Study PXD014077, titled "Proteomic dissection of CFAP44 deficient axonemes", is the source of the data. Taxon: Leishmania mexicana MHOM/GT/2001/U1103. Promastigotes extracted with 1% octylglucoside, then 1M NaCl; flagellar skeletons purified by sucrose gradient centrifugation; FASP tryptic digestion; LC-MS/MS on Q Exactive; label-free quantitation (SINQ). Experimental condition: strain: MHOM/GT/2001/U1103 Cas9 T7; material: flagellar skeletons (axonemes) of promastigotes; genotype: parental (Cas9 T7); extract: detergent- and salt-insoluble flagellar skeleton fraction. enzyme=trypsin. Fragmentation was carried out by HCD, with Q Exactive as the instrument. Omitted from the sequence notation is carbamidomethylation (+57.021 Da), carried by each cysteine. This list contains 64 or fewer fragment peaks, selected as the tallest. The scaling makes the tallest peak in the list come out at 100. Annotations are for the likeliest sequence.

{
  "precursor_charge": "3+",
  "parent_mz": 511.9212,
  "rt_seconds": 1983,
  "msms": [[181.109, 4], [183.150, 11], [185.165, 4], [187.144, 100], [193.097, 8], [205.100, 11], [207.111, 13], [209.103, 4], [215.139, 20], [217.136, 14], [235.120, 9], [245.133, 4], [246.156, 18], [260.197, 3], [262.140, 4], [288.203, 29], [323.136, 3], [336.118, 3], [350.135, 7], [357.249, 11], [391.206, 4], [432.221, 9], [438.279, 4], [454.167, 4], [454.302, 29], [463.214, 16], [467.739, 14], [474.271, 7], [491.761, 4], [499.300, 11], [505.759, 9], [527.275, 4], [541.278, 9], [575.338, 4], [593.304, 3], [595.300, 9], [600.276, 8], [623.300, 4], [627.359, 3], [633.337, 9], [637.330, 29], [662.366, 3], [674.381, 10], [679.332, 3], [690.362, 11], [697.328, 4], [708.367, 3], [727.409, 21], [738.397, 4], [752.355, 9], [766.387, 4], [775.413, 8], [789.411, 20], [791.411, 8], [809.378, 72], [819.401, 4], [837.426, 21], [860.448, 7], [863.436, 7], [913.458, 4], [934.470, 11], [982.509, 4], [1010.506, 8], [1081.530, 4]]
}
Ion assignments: 262.140: y2+ +DK; 463.214: y4+ +SN; 600.276: y5+ +H; 697.328: y6+ +P; 215.139: b2+ +TL; 633.337: b5+ +FRD; 690.362: b6+ +G; 837.426: b7+ +F; 934.470: b8+ +P; 467.739: b8++; 527.275: b9-H2O++; 187.144: a2+; 662.366: a6+; 454.167: internal HSND
Likeliest peptide: TLFRDGFPHSNDK, probability 0.99
Precursor mass error: +3.0 ppm | Explained intensity: 32% | Bond coverage: 7 of 12
Apparently also in the isolation window: APIRHETEFPPIK/3 at m/z 512.29, with 260.197: y2+; 357.249: y3+; 438.279: b4+; 454.302: y4+; 575.338: b5+